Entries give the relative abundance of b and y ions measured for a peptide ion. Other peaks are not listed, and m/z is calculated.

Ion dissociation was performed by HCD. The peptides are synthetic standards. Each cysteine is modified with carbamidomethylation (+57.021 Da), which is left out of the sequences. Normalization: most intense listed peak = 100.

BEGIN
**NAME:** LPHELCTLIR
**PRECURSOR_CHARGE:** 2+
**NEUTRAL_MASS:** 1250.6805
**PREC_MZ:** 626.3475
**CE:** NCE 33
|m/e|norm. int. (%)|ion|
|---|---|---|
|175.119|27|y(1)|
|211.144|9|b(2)|
|288.203|16|y(2)|
|348.203|6|b(3)|
|401.287|1|y(3)|
|477.246|4|b(4)|
|502.335|6|y(4)|
|521.279|100|y(8)++|
|569.805|45|y(9)++|
|662.365|17|y(5)|
|775.449|53|y(6)|
|851.408|2|b(7)|
|904.492|74|y(7)|
|964.492|2|b(8)|
|1041.551|40|y(8)|
|1138.604|14|y(9)|
END

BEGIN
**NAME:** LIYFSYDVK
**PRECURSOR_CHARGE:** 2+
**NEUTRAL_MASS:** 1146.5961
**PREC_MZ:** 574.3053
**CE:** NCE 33
|m/e|norm. int. (%)|ion|
|---|---|---|
|147.113|28|y(1)|
|227.175|40|b(2)|
|246.181|28|y(2)|
|361.208|12|y(3)|
|390.239|5|b(3)|
|524.271|9|y(4)|
|611.304|35|y(5)|
|758.372|38|y(6)|
|921.435|100|y(7)|
|1034.519|7|y(8)|
END

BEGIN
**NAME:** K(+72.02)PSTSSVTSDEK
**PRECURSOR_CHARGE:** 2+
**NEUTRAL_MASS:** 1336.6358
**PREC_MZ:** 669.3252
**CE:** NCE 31
|m/e|norm. int. (%)|ion|
|---|---|---|
|147.113|11|y(1)|
|276.155|9|y(2)|
|298.176|8|b(2)|
|385.208|14|b(3)|
|391.182|1|y(3)|
|430.722|1|b(8)++|
|477.225|1|y(9)++|
|478.214|7|y(4)|
|486.256|3|b(4)|
|569.267|14|y(11)++|
|573.288|1|b(5)|
|579.262|5|y(5)|
|596.272|1|b(11)++|
|660.320|100|b(6)|
|678.330|4|y(6)|
|759.388|2|b(7)|
|765.362|7|y(7)|
|852.395|7|y(8)|
|860.436|1|b(8)|
|953.442|14|y(9)|
|1040.474|15|y(10)|
|1062.495|5|b(10)|
|1137.527|18|y(11)|
|1191.538|1|b(11)|
END

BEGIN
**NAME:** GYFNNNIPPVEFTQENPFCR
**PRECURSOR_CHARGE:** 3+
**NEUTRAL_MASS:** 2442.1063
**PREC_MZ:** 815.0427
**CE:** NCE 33
|m/e|norm. int. (%)|ion|
|---|---|---|
|175.119|60|y(1)|
|290.139|5|y(4)++|
|335.150|9|y(2)|
|347.160|6|y(5)++|
|482.218|5|y(3)|
|579.271|59|y(4)|
|693.314|46|y(5)|
|762.351|14|y(12)++|
|810.877|100|y(13)++|
|822.356|45|y(6)|
|823.373|15|b(7)|
|950.415|32|y(7)|
|1051.463|25|y(8)|
|1198.531|23|y(9)|
|1327.574|29|y(10)|
|1426.642|14|y(11)|
|1523.695|16|y(12)|
|1620.748|7|y(13)|
|1621.765|7|b(14)|
END

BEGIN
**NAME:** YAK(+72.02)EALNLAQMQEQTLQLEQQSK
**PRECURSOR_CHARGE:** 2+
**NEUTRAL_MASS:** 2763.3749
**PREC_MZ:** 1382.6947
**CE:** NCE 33
|m/e|norm. int. (%)|ion|
|---|---|---|
|147.113|35|y(1)|
|234.145|42|y(2)|
|362.203|43|y(3)|
|435.224|100|b(3)|
|490.262|68|y(4)|
|564.266|52|b(4)|
|619.305|91|y(5)|
|635.304|52|b(5)|
|732.389|66|y(6)|
|748.388|39|b(6)|
|860.447|81|y(7)|
|973.531|53|y(8)|
|975.515|49|b(8)|
|1074.579|52|y(9)|
|1789.875|63|y(15)|
END

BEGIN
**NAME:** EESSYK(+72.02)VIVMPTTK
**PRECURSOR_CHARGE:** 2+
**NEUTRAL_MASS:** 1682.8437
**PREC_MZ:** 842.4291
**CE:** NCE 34
|m/e|norm. int. (%)|ion|
|---|---|---|
|147.113|13|y(1)|
|248.160|15|y(2)|
|259.092|12|b(2)|
|346.124|3|b(3)|
|349.208|7|y(3)|
|433.157|1|b(4)|
|446.261|100|y(4)|
|577.301|40|y(5)|
|676.370|21|y(6)|
|789.454|37|y(7)|
|796.336|3|b(6)|
|888.522|31|y(8)|
|895.404|3|b(7)|
|1088.638|17|y(9)|
|1251.702|4|y(10)|
|1338.734|4|y(11)|
|1425.766|4|y(12)|
END